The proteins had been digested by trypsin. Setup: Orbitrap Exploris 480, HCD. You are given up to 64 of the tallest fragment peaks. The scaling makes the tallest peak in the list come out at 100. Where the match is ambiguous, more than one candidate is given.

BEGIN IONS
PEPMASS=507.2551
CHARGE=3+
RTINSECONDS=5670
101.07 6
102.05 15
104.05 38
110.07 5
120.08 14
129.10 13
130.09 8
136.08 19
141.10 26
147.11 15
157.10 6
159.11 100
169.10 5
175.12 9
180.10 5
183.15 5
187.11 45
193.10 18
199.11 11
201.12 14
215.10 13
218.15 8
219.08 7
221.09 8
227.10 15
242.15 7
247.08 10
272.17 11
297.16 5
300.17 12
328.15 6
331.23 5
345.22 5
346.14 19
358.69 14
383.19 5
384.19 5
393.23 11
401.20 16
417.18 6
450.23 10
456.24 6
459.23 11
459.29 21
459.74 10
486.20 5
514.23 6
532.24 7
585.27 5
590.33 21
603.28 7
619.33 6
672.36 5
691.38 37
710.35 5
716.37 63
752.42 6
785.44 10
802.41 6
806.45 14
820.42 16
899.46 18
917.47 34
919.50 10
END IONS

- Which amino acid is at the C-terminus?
  Lysine, symbol K.

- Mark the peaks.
  y1 +K at 147.11, y2 +A at 218.15, y3 +L at 331.23, y5 +GA at 459.29, y6 +M at 590.33, y7 +T at 691.38, y8 +E at 820.42, y9 +P at 917.47, b2 +SV at 187.11, b4 +VD at 401.20, b5 +M at 532.24, b6 +A at 603.28, y1-H2O at 129.10, y1-NH3 at 130.09, y2-NH3 at 201.12, y8-H2O at 802.41, y9-H2O at 899.46, y9-H2O²⁺ at 450.23, b2-H2O at 169.10, b4-H2O at 383.19, b5-H2O at 514.23, b6-H2O at 585.27, a2 at 159.11, int PE-CO at 199.11, int VD at 215.10, int DM-CO at 219.08, int PE at 227.10, int GAL at 242.15, int DM at 247.08, int VDM at 346.14, int VDMA at 417.18, immonium E at 102.05, immonium M at 104.05

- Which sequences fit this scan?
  {"SVVDMAPETMGALAK": 0.99}

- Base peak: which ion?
  m/z: 159.11 | Ion: a2 | Description: the first 2 residues (SV), charge 1+, minus CO